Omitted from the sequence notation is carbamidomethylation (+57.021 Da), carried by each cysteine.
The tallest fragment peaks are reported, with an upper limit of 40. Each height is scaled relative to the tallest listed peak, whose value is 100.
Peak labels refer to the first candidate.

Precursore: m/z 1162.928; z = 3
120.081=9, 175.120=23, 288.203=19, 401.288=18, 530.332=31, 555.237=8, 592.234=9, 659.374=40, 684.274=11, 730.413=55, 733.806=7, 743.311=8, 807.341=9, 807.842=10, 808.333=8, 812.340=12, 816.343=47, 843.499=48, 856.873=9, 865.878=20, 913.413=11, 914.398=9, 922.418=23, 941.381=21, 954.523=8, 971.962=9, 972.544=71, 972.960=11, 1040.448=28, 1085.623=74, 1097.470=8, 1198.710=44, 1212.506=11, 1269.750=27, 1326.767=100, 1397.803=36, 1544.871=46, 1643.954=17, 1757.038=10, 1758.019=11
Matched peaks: y_1 +R (175.12); y_2 +L (288.20); y_3 +L (401.29); y_4 +E (530.33); y_5 +E (659.37); y_6 +A (730.41); y_7 +L (843.50); y_8 +E (972.54); y_9 +L (1085.62); y_10 +L (1198.71); y_11 +A (1269.75); y_12 +G (1326.77); y_13 +A (1397.80); y_14 +F (1544.87); y_15 +V (1643.95); y_16 +L (1757.04); b_5 (555.24); b_6 +E (684.27); b_7 +Q (812.34); b_8 +E (941.38); b_9 +V (1040.45); b_10 +G (1097.47); b_11 +D (1212.51); b_15++ (816.34); b_16++ +V (865.88); b_17++ +L (922.42); b_18++ +V (971.96); y_8-H2O (954.52); b_14-H2O++ (733.81); b_15-H2O++ (807.34); b_16-H2O++ (856.87); b_17-H2O++ (913.41); imm F (120.08); b_15-H2O++ isotope (807.84)
Suggested sequence: ASHMQEQEVGDGTNFVLVFAGALLELAEELLR
Certainty: high
Modified residues: none
Calculated mass: 3485.7501 Da
Intensity explained: 94%
Cleavages seen: 24 of 31
Protein: T-complex protein 1 subunit theta (CCT8, P50990)
Species: Homo sapiens
Observed mass: 3485.762 Da
Stretches of unproven order: A1-Q5, G12-F15

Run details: Taxonomy: Homo sapiens. Ion dissociation was performed by HCD.